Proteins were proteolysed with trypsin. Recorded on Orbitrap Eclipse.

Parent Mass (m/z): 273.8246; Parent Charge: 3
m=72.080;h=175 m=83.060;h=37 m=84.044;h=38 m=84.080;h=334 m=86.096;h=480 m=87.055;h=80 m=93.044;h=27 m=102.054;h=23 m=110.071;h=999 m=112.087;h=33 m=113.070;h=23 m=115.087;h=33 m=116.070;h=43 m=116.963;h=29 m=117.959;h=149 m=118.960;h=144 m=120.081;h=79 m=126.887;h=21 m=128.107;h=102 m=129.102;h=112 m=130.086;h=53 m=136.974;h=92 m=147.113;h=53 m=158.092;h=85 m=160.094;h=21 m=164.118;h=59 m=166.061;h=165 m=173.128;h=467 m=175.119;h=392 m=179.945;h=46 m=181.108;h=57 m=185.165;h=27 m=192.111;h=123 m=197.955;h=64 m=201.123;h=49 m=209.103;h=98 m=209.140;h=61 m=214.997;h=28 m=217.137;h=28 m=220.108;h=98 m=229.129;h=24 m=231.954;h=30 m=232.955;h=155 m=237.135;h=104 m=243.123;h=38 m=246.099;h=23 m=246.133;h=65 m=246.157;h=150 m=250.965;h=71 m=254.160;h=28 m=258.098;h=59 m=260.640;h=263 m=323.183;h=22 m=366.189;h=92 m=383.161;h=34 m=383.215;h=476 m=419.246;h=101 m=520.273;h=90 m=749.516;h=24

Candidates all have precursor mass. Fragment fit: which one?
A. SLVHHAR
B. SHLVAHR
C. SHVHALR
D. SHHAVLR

A, SLVHHAR.

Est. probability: 0.99
What each peak is: 72.080 = V immonium, 86.096 = L/I immonium, 110.071 = H immonium, 112.087 = R-17 immonium, 158.092 = y1-17, 173.128 = a2, 175.119 = y1, 181.108 = internal HA-28, 192.111 = y3^2, 201.123 = b2, 209.103 = internal HA, 209.140 = internal VH-28, 229.129 = y2-17, 237.135 = internal VH, 246.157 = y2, 260.640 = y4^2, 366.189 = y3-17, 383.215 = y3, 419.246 = b4-18, 520.273 = y4